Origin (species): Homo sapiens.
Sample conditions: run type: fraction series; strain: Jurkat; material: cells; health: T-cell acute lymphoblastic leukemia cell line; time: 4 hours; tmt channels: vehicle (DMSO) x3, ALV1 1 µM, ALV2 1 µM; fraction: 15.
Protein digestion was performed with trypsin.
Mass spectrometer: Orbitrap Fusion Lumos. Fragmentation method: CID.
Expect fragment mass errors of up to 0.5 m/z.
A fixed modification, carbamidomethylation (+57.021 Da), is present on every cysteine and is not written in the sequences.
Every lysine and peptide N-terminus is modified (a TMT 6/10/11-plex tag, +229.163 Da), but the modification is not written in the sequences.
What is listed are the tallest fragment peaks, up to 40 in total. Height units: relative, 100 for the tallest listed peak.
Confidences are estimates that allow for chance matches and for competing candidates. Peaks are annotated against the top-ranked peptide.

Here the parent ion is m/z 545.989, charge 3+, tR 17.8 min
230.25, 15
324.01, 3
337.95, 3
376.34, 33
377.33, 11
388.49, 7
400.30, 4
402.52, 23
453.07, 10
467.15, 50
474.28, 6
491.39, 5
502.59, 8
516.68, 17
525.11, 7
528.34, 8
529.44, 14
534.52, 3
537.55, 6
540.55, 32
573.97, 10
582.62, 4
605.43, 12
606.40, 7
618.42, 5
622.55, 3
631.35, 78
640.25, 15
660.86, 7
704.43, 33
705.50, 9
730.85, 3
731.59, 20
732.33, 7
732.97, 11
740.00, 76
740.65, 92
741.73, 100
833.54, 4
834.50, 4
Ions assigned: [(337.95, "b2++"), (376.34, "y1"), (377.33, "y1 M+1"), (402.52, "b3++"), (467.15, "b4++"), (474.28, "y2-NH3"), (491.39, "y2"), (516.68, "b5++"), (605.43, "y3"), (704.43, "y4"), (705.50, "y4 M+1"), (833.54, "y5")]
Best match: SKEEVNDK (0.99)
PTMs: only the fixed ones; Chemical formula: C62[13C]12H125N14[15N]3O23; Monoisotopic mass: 1634.9448 Da; Share of listed intensity explained: 27%; Backbone bonds with an ion: 6 of 7; From protein: Polycomb complex protein BMI-1 (BMI1, P35226); Position in protein: 154-161; Measured neutral mass: 1634.945 Da; Stretches of unproven order: S1-K2